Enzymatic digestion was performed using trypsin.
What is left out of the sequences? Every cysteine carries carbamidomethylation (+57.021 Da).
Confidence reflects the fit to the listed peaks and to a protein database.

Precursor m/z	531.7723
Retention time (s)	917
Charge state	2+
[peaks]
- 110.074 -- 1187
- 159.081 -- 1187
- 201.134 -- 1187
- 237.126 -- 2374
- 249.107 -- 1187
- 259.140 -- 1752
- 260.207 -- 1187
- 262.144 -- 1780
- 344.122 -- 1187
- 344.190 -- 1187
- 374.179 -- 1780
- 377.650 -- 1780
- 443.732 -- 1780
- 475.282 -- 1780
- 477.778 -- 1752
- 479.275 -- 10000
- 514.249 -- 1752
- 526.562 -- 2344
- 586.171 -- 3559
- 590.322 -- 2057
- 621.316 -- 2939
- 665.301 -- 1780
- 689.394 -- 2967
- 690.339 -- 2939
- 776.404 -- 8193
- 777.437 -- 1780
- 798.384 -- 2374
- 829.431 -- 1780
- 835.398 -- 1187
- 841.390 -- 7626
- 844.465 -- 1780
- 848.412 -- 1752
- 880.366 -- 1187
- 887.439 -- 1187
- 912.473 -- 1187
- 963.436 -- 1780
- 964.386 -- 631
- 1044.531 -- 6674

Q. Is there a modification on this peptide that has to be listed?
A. No, none to report.

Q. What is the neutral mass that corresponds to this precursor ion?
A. Multiplying (m/z − 1.00728) by 2 gives a neutral mass of 1061.530 Da.

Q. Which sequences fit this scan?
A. TGQSVDSGAIK
Posterior probability: 99%
Next best: nothing close

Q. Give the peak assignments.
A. 159.081 (b2), 259.140 (a3), 260.207 (y2), 374.179 (b4), 443.732 (y9-H2O 2+), 475.282 (y5), 590.322 (y6), 689.394 (y7), 776.404 (y8), 887.439 (y9-NH3)

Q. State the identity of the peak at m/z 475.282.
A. Identity of m/z 475.282: y5 - the last 5 residues (SGAIK), charge 1+.

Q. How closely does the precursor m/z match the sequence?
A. Taking 531.7749 as the calculated m/z, the error equals -4.9 ppm.

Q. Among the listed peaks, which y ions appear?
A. y2, y5, y6, y7 and y8.